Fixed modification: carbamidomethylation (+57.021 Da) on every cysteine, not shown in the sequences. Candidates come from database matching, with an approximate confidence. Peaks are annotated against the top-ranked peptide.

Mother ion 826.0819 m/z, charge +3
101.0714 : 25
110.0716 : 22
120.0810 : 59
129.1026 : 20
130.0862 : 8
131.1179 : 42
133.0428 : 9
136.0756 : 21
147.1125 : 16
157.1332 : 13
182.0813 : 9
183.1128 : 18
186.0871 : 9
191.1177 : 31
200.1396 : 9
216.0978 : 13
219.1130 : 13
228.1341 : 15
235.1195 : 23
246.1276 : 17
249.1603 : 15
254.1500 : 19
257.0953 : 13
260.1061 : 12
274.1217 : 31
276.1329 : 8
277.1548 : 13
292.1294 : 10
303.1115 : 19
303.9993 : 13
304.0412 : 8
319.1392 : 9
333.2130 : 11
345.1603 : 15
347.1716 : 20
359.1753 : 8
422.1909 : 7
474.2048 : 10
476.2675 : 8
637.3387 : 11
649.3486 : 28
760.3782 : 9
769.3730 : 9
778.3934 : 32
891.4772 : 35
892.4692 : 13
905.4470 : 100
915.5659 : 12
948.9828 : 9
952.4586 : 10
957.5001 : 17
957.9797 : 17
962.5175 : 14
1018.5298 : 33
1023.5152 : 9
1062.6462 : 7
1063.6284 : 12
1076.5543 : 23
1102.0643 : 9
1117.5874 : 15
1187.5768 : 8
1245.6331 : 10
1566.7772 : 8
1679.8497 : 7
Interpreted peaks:
147.1125 → y1 +K
333.2130 → y3 +SV
649.3486 → y6 +STQ
778.3934 → y7 +E
891.4772 → y8 +L
962.5175 → y9 +A
1076.5543 → y10 +N
1566.7772 → y14
1679.8497 → y15 +I
957.5001 → y17^2 +PH
1102.0643 → y20^2 +AAF
274.1217 → b2 +LC
345.1603 → b3 +A
957.9797 → b17^2
129.1026 → y1-H2O
130.0862 → y1-NH3
760.3782 → y7-H2O
1187.5768 → y11-NH3
948.9828 → y17-NH3^2
905.4470 → b16-H2O^2
246.1276 → a2
186.0871 → int. NA
191.1177 → int. AF-CO
216.0978 → int. QS
219.1130 → int. AF
235.1195 → int. PH
276.1329 → int. FQ
303.1115 → int. CAA
101.0714 → Q immonium
110.0716 → H immonium
120.0810 → F immonium
133.0428 → C(cam) immonium
Proposed sequence: LCAAFPHIQSFQNALESTQSVK (very strong, 99%)
Elemental formula: C109H170N30O34S | Calculated monoisotopic mass: 2475.2216 Da | Precursor error: +0.9 ppm | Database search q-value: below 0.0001 | Protein match: Chemotaxis protein (HCBAA847_0297, A0AAI8MHG5)

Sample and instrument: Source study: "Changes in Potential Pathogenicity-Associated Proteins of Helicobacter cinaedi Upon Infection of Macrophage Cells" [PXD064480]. This sample is of Helicobacter cinaedi CCUG 18818 = ATCC BAA-847 origin. Peptides were generated by digestion with trypsin. Measurements were performed with Q Exactive HF as the instrument.